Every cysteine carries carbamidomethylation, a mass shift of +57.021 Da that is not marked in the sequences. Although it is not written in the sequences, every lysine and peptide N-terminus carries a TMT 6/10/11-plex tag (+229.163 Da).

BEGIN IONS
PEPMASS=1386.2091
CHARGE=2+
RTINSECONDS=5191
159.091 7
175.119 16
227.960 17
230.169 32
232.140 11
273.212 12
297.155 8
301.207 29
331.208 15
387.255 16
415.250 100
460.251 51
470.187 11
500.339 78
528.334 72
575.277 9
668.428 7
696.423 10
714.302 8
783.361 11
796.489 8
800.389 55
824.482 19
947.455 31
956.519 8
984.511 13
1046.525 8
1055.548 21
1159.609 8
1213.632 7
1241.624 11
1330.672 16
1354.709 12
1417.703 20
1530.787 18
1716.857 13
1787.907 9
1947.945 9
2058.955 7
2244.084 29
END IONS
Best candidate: ANLPAQCAWLSGNLVFPQDEVGR
Certainty: 99%
PTMs: only the fixed ones
Formula: C120[13C]4H192N33[15N]O36S
Calculated mass: 2770.4064 Da
Precursor error: -1.0 ppm
Backbone bonds with an ion: 19 of 22
Protein's organism: Drosophila melanogaster
Residues the ladder does not order: P4-A5, G12-N13, P17-Q18
Peak annotations:
y1 +R: 175.119
y2 +G: 232.140
y3 +V: 331.208
y4 +E: 460.251
y5 +D: 575.277
y7 +PQ: 800.389
y8 +F: 947.455
y9 +V: 1046.525
y10 +L: 1159.609
y12 +GN: 1330.672
y13 +S: 1417.703
y14 +L: 1530.787
y15 +W: 1716.857
y16 +A: 1787.907
y17 +C: 1947.945
y20 +PAQ: 2244.084
b1 +A: 301.207
b2 +N: 415.250
b3 +L: 528.334
b5 +PA: 696.423
b6 +Q: 824.482
b7 +C: 984.511
b8 +A: 1055.548
b9 +W: 1241.624
b10 +L: 1354.709
y7-NH3: 783.361
y18-NH3: 2058.955
a1: 273.212
a2: 387.255
a3: 500.339
a5: 668.428
a6: 796.489
a7: 956.519
a9: 1213.632
internal-PAQ: 297.155
internal-PQDE: 470.187
internal-PAQCAW: 714.302
immonium W: 159.091
whole tag: 230.169

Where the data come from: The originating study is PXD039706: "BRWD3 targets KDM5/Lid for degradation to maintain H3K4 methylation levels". Organism(s): Drosophila melanogaster. Recorded for this sample: material: embryos; time: 18-24 h after egg laying; extract: anti-HA immunoprecipitation; mixed conditions: BRWD3-HA IP and Oregon-R control IP, 3 replicates each. Cleaved with trypsin. Run on Orbitrap Fusion, fragmented with HCD.